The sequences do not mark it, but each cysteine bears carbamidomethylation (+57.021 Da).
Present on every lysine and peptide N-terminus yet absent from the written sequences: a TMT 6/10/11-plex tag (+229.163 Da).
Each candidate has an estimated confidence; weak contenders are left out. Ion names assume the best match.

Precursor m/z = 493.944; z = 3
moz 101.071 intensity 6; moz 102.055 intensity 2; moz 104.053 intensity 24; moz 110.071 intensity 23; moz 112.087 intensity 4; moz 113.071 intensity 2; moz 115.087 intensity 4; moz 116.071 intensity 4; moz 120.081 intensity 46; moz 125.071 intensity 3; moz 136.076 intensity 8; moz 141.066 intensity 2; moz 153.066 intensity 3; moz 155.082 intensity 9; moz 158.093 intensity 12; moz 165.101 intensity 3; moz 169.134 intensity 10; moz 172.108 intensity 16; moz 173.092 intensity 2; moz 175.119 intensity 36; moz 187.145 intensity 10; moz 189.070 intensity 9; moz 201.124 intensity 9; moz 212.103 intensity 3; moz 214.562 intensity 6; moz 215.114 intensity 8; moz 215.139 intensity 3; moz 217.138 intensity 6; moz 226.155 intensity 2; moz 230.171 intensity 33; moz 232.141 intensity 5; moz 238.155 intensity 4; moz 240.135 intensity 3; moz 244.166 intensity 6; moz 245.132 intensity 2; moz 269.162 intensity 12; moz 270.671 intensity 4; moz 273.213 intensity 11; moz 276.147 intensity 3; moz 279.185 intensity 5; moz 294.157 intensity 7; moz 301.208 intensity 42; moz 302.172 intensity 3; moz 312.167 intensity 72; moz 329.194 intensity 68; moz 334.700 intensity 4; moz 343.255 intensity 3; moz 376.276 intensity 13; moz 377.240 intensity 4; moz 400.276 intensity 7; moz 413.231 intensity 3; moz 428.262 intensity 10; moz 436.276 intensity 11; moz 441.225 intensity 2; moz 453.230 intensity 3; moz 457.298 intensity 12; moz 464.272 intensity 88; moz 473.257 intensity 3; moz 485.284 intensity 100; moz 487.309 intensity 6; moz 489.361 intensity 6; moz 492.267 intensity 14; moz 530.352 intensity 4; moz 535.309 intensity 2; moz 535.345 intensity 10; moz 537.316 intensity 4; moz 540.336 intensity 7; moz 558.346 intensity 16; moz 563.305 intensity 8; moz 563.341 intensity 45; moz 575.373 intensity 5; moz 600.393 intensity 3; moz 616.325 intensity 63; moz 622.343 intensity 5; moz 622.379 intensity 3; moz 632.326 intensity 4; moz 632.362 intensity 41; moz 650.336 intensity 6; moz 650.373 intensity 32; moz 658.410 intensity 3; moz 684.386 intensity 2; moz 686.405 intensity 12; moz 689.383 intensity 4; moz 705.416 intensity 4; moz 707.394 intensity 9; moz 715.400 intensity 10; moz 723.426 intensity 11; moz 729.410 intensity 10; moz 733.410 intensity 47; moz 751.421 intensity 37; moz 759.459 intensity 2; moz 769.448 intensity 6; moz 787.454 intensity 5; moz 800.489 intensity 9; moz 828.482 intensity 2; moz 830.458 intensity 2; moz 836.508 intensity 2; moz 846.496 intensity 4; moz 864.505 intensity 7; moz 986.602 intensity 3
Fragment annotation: {"imm. M": 104.053, "imm. R-NH3": 112.087, "imm. Y": 136.076, "int. PG": 155.082, "y1-NH3": 158.093, "y3^2+": 165.101, "y1": 175.119, "int. TL-CO": 187.145, "int. MG": 189.070, "y2-NH3": 215.114, "int. TL": 215.139, "int. LM-CO": 217.138, "whole tag": 230.171, "y2": 232.141, "int. LM": 245.132, "a1": 273.213, "b1": 301.208, "int. STL": 302.172, "y3-NH3": 312.167, "y3": 329.194, "y4": 428.262, "a2": 436.276, "b2": 464.272, "y5": 485.284, "a3": 535.345, "b3": 563.341, "y6": 616.325, "a4": 622.379, "b4-H2O": 632.362, "b4": 650.373, "a5": 723.426, "y7": 729.410, "b5-H2O": 733.410, "b5": 751.421, "y8": 830.458, "a6": 836.508, "b6-H2O": 846.496, "b6": 864.505}
Candidates, best first:
- AYVSTLMGVPGR, 0.99
PTMs: only the fixed ones
Elemental formula: C63[13C]4H111N16[15N]O18S
Calculated monoisotopic mass: 1478.8118 Da
Bond coverage: 11 of 11
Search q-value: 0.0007
Source protein: Eukaryotic translation initiation factor 3 subunit F (EIF3F, O00303)
Position in protein: 215-226
Precursor neutral mass: 1478.810 Da
Order not shown by the fragments: none

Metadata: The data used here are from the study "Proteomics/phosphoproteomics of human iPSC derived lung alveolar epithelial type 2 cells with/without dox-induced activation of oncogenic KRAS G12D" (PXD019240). The sample derives from Homo sapiens. Recorded for this sample: strain: iPSC line with NKX2-1 GFP and SFTPC tdTomato reporters; material: iPSC-derived alveolar epithelial type 2 cells; genotype: doxycycline-inducible KRAS G12D in AAVS1; extract: whole proteome; tmt mix: doxycycline vs vehicle. Peptides were produced with trypsin as the protease. What were the spectra measured on? Q Exactive HF-X. Fragment peaks have been charge-reduced to 1+ wherever their charge could be determined.